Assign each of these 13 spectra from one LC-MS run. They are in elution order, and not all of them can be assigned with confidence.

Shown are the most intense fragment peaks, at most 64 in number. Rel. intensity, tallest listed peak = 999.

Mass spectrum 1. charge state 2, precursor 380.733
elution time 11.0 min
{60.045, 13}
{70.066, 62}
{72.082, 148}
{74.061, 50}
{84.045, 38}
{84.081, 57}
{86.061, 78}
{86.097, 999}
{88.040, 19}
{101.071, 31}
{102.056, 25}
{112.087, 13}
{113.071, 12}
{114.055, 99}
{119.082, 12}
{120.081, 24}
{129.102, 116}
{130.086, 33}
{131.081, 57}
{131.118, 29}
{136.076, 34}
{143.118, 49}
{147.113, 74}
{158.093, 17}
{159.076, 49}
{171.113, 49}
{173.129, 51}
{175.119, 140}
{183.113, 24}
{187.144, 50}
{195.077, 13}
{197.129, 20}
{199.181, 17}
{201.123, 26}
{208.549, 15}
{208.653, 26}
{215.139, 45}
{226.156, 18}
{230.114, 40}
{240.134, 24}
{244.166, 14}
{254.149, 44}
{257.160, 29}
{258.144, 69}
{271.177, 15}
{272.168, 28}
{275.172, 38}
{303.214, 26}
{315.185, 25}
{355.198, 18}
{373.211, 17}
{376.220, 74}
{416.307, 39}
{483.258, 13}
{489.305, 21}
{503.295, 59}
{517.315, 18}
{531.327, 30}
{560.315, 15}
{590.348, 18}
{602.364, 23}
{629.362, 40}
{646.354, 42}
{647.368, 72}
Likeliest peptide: LGTLTQK, strong, 95%
Calculated monoisotopic mass: 759.4491 Da; Order not shown by the fragments: none
Ion assignments:
* 74.061 = T immonium
* 84.045 = Q-17 immonium
* 84.081 = K-17 immonium
* 86.097 = L/I immonium
* 101.071 = Q immonium
* 129.102 = y1-18
* 130.086 = y1-17
* 131.081 = int GT-28
* 143.118 = a2
* 147.113 = y1
* 159.076 = int GT
* 171.113 = b2
* 187.144 = int TL-28
* 197.129 = int TL-18
* 215.139 = int TL
* 230.114 = int TQ
* 244.166 = a3
* 254.149 = b3-18
* 257.160 = y2-18
* 258.144 = y2-17
* 275.172 = y2
* 315.185 = y6-18(2+)
* 373.211 = int GTLT
* 376.220 = y3
* 489.305 = y4
* 590.348 = y5
* 629.362 = y6-18
* 647.368 = y6

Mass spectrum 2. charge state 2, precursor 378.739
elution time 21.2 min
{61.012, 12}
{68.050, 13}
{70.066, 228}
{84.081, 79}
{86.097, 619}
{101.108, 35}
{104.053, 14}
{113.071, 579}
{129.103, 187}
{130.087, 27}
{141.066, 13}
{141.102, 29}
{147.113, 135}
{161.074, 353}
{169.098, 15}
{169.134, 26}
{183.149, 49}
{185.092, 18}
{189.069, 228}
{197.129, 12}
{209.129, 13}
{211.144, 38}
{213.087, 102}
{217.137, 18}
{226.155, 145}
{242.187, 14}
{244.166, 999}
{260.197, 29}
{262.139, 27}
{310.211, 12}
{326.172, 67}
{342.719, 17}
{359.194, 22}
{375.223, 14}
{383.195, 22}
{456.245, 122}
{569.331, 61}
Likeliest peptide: KPGVIDK, weak, 45% or IPVADIK at M+1, very weak, 10% or anything else, weak, 45%
Ion assignments, taking the likeliest candidate:
* 70.066 = P immonium
* 84.081 = K-17 immonium
* 86.097 = L/I immonium
* 101.108 = a1
* 129.103 = y1-18
* 130.087 = y1-17
* 147.113 = y1
* 209.129 = b2-17
* 226.155 = b2
* 262.139 = y2
* 375.223 = y3

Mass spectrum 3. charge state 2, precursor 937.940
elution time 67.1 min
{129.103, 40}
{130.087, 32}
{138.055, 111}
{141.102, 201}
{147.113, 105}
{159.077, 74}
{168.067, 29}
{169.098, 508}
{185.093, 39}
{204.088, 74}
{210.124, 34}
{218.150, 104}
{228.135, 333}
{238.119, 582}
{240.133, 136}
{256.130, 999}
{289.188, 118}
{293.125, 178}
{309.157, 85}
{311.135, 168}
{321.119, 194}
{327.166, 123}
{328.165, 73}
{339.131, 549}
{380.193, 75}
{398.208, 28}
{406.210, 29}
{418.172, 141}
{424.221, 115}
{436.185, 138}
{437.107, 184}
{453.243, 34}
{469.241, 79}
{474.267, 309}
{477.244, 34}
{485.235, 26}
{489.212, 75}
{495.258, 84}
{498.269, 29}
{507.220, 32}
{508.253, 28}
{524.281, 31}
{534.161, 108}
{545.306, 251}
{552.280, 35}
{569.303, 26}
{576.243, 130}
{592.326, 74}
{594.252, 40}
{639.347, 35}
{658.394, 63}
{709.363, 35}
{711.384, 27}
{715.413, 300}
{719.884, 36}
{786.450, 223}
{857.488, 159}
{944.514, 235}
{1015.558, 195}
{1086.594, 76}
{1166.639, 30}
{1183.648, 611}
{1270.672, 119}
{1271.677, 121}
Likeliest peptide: no peptide assigned

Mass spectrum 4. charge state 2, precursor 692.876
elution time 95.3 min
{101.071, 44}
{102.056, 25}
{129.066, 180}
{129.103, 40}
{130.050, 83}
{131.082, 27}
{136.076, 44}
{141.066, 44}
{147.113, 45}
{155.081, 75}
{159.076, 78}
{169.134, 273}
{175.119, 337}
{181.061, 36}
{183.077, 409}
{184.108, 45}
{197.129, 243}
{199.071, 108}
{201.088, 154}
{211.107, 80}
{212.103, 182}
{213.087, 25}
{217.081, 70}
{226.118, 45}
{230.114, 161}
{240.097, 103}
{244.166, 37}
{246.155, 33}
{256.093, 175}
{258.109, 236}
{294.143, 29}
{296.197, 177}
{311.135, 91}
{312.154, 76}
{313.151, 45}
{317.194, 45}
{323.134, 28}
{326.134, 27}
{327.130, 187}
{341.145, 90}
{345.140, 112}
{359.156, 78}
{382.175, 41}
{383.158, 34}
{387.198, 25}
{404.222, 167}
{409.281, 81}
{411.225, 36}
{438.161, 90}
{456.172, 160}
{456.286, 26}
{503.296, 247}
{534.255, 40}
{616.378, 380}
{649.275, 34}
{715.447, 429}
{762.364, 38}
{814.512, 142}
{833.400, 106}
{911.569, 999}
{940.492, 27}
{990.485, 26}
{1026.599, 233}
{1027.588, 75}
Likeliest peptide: unassigned

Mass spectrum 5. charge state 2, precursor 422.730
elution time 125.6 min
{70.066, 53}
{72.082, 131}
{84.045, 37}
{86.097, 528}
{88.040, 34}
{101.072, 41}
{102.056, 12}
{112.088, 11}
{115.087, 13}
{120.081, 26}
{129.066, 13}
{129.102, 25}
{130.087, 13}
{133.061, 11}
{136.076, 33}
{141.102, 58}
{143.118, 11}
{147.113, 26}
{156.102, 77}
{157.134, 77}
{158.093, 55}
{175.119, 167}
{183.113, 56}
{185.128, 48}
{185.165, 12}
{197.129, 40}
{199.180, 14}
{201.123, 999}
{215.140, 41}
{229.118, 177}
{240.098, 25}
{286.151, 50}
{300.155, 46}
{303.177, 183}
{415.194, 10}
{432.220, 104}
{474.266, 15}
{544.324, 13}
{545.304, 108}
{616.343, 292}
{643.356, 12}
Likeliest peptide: DIALEQR, moderate, 80% or anything else, very weak, 20%
Ion assignments:
* 84.045 = E-18 immonium
* 86.097 = L/I immonium
* 88.040 = a1
* 101.072 = Q immonium
* 102.056 = E immonium
* 112.088 = R-17 immonium
* 157.134 = int IA-28
* 158.093 = y1-17
* 175.119 = y1
* 185.128 = int IA
* 201.123 = a2
* 229.118 = b2
* 286.151 = y2-17
* 300.155 = b3
* 303.177 = y2
* 415.194 = y3-17
* 432.220 = y3
* 545.304 = y4
* 616.343 = y5

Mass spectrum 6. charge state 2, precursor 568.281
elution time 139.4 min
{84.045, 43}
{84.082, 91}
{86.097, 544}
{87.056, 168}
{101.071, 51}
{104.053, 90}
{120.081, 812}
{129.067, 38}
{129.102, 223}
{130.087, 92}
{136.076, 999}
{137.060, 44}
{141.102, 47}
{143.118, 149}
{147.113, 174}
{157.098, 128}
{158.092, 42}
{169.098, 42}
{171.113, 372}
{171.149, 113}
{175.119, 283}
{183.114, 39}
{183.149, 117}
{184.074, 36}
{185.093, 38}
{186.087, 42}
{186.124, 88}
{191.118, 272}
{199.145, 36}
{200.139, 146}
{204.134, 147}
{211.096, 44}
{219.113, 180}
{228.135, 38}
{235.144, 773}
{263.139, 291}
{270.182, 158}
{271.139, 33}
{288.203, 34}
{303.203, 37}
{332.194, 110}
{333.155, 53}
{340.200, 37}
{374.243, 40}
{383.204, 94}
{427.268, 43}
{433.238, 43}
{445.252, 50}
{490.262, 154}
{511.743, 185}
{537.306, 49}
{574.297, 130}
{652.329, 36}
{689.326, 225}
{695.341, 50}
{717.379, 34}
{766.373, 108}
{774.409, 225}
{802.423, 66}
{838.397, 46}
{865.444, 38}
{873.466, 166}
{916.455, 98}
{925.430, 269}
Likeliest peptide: LPSGEDYNLK, strong, 90%
Calculated monoisotopic mass: 1134.5557 Da; Protein: SGT1 homolog, MIS12 kinetochore complex assembly cochaperone (SUGT1, A0ABI7YR46); Order not shown by the fragments: G4-E5, N8-L9
Ion assignments:
* 84.045 = E-18 immonium
* 84.082 = K-17 immonium
* 86.097 = L/I immonium
* 87.056 = N immonium
* 129.102 = y1-18
* 130.087 = y1-17
* 136.076 = Y immonium
* 147.113 = y1
* 183.149 = a2
* 270.182 = a3
* 374.243 = y3
* 511.743 = y9(2+)
* 537.306 = y4
* 652.329 = y5
* 838.397 = y7
* 925.430 = y8
Likely co-fragmented peptide: FANLNEQAAR [z=2] - y1 175.119, b2 219.113, b3 333.155, y4 445.252, y5 574.297, b6 689.326

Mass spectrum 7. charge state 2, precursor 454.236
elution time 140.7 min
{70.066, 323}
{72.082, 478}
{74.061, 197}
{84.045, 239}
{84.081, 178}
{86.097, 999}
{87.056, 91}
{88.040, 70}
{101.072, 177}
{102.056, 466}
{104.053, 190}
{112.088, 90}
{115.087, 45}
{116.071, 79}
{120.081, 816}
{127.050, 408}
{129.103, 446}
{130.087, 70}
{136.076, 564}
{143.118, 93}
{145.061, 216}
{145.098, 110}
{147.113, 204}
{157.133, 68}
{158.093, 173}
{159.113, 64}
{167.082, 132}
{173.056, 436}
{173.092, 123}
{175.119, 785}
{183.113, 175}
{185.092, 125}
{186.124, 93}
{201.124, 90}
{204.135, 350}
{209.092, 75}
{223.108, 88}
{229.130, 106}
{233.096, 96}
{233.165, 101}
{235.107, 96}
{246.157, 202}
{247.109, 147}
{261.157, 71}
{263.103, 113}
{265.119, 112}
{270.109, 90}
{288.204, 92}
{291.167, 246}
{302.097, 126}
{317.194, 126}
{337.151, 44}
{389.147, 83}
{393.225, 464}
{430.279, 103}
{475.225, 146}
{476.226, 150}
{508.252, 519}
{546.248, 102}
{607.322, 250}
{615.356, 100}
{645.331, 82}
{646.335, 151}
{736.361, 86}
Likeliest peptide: EYNALAAR, moderate, 80% or anything else, very weak, 20%
Ion assignments:
* 84.045 = E-18 immonium
* 86.097 = L/I immonium
* 87.056 = N immonium
* 102.056 = a1
* 112.088 = R-17 immonium
* 136.076 = Y immonium
* 158.093 = y1-17
* 175.119 = y1
* 229.130 = y2-17
* 246.157 = y2
* 265.119 = a2
* 317.194 = y3
* 389.147 = b3-18
* 430.279 = y4
* 615.356 = y6
Likely co-fragmented peptide: GDEVDFAR [z=2] - b2 173.056, b3 302.097, y3 393.225, y4 508.252, y5 607.322, y6 736.361

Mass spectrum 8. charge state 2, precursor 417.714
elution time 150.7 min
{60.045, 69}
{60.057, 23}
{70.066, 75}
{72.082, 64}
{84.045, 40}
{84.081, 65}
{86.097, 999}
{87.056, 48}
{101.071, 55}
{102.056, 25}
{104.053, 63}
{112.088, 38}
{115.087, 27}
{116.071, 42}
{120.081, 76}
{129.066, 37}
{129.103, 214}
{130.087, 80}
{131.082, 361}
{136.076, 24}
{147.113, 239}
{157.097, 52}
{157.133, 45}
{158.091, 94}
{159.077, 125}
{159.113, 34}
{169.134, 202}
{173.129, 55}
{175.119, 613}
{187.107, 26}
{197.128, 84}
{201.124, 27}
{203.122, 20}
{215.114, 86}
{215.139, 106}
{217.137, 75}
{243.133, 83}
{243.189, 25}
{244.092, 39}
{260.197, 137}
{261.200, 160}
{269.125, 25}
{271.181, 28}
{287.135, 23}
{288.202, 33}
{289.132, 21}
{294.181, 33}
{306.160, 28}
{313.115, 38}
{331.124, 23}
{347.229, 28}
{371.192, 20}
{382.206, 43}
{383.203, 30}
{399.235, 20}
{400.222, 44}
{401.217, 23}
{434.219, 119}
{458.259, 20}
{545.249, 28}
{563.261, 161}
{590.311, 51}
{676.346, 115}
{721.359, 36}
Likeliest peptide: SALEQMR, moderate, 80% or anything else, very weak, 20%
Ion assignments:
* 60.045 = a1
* 84.045 = E-18 immonium
* 86.097 = L/I immonium
* 101.071 = Q immonium
* 102.056 = E immonium
* 104.053 = M immonium
* 112.088 = R-17 immonium
* 131.082 = a2
* 158.091 = y1-17
* 159.077 = b2
* 175.119 = y1
* 215.139 = int LE-28
* 243.133 = int LE
* 289.132 = y2-17
* 306.160 = y2
* 371.192 = int LEQ
* 434.219 = y3
* 545.249 = y4-18
* 563.261 = y4
* 676.346 = y5

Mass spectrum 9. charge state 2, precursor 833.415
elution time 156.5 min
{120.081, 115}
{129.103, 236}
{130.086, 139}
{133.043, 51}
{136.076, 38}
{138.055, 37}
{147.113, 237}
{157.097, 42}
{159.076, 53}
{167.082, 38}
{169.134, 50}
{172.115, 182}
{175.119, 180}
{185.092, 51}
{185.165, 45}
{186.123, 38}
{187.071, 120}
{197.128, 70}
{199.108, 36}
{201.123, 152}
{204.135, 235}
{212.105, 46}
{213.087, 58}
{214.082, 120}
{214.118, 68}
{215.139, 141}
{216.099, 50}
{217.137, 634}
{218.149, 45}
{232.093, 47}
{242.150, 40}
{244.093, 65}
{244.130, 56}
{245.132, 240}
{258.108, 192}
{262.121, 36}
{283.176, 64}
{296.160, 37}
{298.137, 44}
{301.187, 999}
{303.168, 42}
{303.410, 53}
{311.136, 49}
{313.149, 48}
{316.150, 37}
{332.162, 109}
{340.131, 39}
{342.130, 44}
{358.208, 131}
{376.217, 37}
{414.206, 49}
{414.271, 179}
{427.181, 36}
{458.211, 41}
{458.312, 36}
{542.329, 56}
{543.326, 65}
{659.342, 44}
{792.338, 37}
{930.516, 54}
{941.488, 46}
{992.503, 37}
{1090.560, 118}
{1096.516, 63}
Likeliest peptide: no peptide assigned

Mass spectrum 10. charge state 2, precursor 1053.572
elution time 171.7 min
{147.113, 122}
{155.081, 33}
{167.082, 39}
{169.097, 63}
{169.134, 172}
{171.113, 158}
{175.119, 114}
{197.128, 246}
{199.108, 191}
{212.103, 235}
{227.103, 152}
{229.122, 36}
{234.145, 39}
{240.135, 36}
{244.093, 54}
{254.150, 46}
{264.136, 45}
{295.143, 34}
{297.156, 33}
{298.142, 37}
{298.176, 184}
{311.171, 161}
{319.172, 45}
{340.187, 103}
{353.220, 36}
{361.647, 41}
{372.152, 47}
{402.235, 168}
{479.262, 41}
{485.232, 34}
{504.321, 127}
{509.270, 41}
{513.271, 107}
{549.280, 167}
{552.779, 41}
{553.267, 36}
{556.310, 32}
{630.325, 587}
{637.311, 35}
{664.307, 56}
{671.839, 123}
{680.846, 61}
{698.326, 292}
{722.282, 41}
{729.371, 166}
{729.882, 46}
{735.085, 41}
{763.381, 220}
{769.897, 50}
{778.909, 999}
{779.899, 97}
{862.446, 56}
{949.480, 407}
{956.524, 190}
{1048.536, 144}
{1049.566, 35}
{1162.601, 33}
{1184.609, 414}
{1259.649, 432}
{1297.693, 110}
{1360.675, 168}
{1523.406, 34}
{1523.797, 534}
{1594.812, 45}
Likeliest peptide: GIVNGAAPELPMPTSGPVVGSR, weak, 60% or anything else, weak, 40%
Ion assignments:
* 171.113 = b2
* 175.119 = y1
* 319.172 = y3
* 956.524 = y10
* 1184.609 = y12
* 1297.693 = y13
* 1523.797 = y15
* 1594.812 = y16

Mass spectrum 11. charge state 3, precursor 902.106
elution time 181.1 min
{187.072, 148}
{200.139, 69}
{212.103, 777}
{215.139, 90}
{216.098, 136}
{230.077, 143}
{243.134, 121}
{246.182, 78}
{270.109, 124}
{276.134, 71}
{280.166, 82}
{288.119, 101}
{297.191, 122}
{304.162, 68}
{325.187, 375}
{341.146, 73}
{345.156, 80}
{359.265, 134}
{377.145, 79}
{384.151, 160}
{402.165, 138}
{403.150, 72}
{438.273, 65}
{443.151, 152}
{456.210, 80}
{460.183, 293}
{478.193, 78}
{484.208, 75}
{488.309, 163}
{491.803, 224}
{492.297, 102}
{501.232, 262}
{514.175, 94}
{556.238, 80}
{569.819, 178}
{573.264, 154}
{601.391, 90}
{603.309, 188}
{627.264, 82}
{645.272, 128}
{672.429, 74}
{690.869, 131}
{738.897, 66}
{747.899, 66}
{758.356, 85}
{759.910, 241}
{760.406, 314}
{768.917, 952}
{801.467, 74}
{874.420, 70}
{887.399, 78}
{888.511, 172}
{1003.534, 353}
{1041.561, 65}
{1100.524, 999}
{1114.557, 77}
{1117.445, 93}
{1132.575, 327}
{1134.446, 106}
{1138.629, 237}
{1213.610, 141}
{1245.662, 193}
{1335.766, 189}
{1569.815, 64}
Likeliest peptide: none found

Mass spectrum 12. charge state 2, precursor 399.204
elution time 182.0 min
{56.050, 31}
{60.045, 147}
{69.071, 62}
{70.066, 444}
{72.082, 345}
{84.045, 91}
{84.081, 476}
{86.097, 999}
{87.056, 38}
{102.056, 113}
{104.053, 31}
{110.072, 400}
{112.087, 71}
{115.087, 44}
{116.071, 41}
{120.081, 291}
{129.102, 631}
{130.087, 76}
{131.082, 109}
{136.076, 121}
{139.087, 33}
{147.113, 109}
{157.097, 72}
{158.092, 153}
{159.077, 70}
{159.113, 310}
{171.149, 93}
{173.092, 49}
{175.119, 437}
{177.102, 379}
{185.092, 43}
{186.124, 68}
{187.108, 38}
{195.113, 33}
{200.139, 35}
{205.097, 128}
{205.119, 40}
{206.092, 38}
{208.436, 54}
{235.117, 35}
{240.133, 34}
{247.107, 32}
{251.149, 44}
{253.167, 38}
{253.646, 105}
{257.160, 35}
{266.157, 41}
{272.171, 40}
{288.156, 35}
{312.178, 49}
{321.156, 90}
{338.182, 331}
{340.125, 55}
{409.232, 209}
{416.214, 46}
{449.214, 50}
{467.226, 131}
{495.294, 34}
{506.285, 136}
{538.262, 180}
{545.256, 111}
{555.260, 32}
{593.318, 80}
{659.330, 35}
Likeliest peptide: GFSPPHR, moderate, 80% or anything else, very weak, 20%
Ion assignments:
* 60.045 = S immonium
* 70.066 = P immonium
* 110.072 = H immonium
* 112.087 = R-17 immonium
* 120.081 = F immonium
* 158.092 = y1-17
* 175.119 = y1
* 177.102 = a2
* 205.097 = b2
* 253.646 = y4(2+)
* 288.156 = y5-18(2+)
* 312.178 = y2
* 409.232 = y3
* 506.285 = y4
* 593.318 = y5

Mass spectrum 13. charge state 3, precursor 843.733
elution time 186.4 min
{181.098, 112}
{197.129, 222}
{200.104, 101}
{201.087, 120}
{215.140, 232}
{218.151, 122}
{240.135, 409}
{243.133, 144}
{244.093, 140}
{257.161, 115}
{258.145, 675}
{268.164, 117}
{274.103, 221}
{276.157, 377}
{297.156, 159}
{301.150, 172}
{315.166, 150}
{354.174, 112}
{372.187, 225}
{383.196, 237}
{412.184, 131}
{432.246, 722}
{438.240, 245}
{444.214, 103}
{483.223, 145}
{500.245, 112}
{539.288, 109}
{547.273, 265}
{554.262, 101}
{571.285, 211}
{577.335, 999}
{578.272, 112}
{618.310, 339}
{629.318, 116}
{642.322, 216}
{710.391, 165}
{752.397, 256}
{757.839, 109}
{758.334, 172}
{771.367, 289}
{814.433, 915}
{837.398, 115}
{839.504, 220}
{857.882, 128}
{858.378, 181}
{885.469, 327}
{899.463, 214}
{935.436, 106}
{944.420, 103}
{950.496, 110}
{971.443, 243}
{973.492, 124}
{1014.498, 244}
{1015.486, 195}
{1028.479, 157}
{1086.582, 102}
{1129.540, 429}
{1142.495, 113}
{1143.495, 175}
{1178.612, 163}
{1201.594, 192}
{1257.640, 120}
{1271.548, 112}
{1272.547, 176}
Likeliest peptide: no reliable match
Several fragments fit a peptide of similar m/z: KGDAQAAEAEGNEKDEAPVADGVEK [z=3] - y2 276.157, b3 301.150, b4 372.187, y4 432.246, b5 500.245, y5 547.273, b6 571.285, y6 618.310, b7 642.322, b8 771.367, y8 814.433, y9 885.469, b10 971.443, y11 1129.540, y12 1257.640, b13 1271.548

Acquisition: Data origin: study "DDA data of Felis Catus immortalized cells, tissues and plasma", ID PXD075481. Source organism: Felis catus. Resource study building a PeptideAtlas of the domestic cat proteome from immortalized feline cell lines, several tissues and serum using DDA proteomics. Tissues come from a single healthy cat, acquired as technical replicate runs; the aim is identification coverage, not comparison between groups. Experimental condition: material: brain tissue; health: healthy. Digestion enzyme: trypsin. Data were collected with HCD fragmentation on Q Exactive HF.